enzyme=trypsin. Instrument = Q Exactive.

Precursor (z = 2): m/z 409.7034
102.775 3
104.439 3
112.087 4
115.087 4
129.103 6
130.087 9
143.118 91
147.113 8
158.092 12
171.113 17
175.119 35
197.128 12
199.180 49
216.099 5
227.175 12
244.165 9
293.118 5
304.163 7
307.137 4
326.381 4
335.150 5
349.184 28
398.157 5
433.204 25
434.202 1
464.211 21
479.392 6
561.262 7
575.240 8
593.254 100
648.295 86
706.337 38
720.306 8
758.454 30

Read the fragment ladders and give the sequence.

The neutral mass calculated from the precursor m/z 409.7034 and charge 2+ is 817.392 Da.

y ladder, starting at 19.018 for water plus a proton, read from the C-terminus:
y1 175.119: +156.101 = R
y2 304.163: +129.044 = E
y3 433.204: +129.041 = E
y4 561.262: +128.058 = Q
y5 648.295: +87.033 = S
Intact peptide (MH+) less the final y ion: 170.10 = a mass that would fit A + V, or G + L/I

These singly charged ions give only part of the sequence: <170.10>SQEER.

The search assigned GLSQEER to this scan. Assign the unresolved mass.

GL weighs 170.106, for the gap of 170.10.
Peptide mass: 817.393 Da (calculated).

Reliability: 99%
Fragment ions: imm. R-NH3 = 112.087, a2 = 143.118, y1-NH3 = 158.092, b2 = 171.113, y1 = 175.119, SQ internal = 216.099, y2 = 304.163, y3 = 433.204, y4 = 561.262, y5 = 648.295